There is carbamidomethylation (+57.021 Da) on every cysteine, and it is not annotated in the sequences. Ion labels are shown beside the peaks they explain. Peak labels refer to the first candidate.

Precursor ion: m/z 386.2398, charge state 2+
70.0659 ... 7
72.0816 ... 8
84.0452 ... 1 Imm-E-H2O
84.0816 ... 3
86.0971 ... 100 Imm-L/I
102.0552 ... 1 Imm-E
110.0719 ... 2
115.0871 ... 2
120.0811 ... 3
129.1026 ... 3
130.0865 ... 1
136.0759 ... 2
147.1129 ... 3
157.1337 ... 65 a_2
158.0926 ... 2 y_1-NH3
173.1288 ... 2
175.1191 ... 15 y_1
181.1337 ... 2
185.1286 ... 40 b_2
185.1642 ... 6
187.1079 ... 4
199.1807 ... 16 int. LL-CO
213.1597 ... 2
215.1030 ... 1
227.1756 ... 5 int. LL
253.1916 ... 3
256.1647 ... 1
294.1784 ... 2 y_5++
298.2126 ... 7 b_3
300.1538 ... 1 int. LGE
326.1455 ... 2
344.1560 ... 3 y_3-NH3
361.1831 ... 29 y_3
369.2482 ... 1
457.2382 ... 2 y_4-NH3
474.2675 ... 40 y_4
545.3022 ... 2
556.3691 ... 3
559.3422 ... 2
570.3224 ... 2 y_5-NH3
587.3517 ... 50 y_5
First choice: ALLLGER - 40% or AILLGER - 40%
Observed mass: 770.465 Da

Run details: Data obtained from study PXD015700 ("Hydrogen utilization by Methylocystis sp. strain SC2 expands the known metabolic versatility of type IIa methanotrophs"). The biological material was derived from Methylocystis hydrogenophila. The sample: strain: SC2; material: cells. Digestion of the proteins employed trypsin. For these measurements the instrument was Q Exactive.